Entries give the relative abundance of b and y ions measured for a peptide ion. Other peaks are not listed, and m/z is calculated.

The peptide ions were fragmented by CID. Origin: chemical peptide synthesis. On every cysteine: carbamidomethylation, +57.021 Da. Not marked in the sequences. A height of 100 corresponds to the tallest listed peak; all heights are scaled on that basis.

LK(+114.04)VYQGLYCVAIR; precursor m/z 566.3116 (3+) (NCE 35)
(175.1190, 6) y1; (229.6579, 1) y4++; (288.2030, 22) y2;
(309.6732, 11) y5++; (356.2292, 6) b2; (359.2401, 28) y3;
(373.7134, 5) b5++; (391.2049, 48) y6++; (402.2242, 7) b6++;
(447.7469, 5) y7++; (455.2976, 7) b3; (458.7662, 100) b7++;
(476.2577, 8) y8++; (540.2979, 39) b8++; (618.3610, 55) b4;
(620.3132, 15) b9++; (621.8186, 4) y10++; (669.8474, 18) b10++;
(671.3528, 8) y11++; (705.3659, 36) b11++; (746.4196, 9) b5;
(761.9080, 26) b12++; (781.4025, 73) y6; (792.4218, 5) y12++;
(803.4410, 20) b6; (894.4866, 2) y7; (916.5251, 23) b7;
(951.5081, 5) y8; (1079.5884, 4) b8

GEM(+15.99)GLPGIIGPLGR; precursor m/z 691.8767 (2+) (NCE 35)
(334.1067, 2) b3; (440.2742, 8) y9++; (442.2773, 3) y4;
(499.2987, 17) y5; (504.2122, 35) b5; (598.8446, 5) y12++;
(601.2650, 1) b6; (612.3828, 11) y6; (658.2865, 1) b7;
(663.3659, 14) y13++; (725.4669, 1) y7; (771.3705, 8) b8;
(782.4883, 3) y8; (879.5411, 100) y9; (884.4546, 14) b9;
(941.4761, 4) b10; (1049.6466, 2) y11; (1151.6129, 1) b12

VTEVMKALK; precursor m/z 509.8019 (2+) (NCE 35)
(147.1128, 2) y1; (201.1234, 15) b2; (260.1969, 4) y2;
(330.1660, 9) b3; (331.2340, 11) y3; (345.2226, 2) y6++;
(409.7439, 34) y7++; (429.2344, 7) b4; (436.7491, 1) b8++;
(459.3289, 10) y4; (460.2677, 100) y8++; (560.2748, 4) b5;
(590.3694, 37) y5; (688.3698, 3) b6; (689.4379, 44) y6;
(759.4069, 7) b7; (818.4804, 79) y7; (872.4910, 21) b8;
(919.5281, 14) y8

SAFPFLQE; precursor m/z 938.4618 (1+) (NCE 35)
(389.2031, 3) y3; (550.2660, 4) b5; (633.3243, 100) y5;
(663.3501, 43) b6; (780.3926, 30) y6; (791.4086, 28) b7

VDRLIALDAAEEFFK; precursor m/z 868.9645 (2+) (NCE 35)
(294.1812, 9) y2; (371.2037, 6) b3; (441.2496, 15) y3;
(448.7636, 1) b8++; (484.2878, 4) b4; (519.8007, 1) b10++;
(535.2637, 3) y9++; (570.2922, 18) y4; (584.3220, 2) b11++;
(597.3719, 12) b5; (648.8433, 3) b12++; (668.4090, 10) b6;
(683.8663, 2) y12++; (699.3348, 8) y5; (722.3776, 1) b13++;
(761.9169, 100) y13++; (770.3719, 7) y6; (781.4930, 23) b7;
(819.4303, 2) y14++; (841.4091, 56) y7; (896.5200, 80) b8;
(956.4360, 16) y8; (967.5571, 14) b9; (1038.5942, 20) b10;
(1069.5200, 9) y9; (1140.5571, 19) y10; (1167.6368, 35) b11;
(1253.6412, 5) y11; (1296.6794, 47) b12; (1366.7253, 8) y12;
(1443.7478, 34) b13; (1590.8163, 21) b14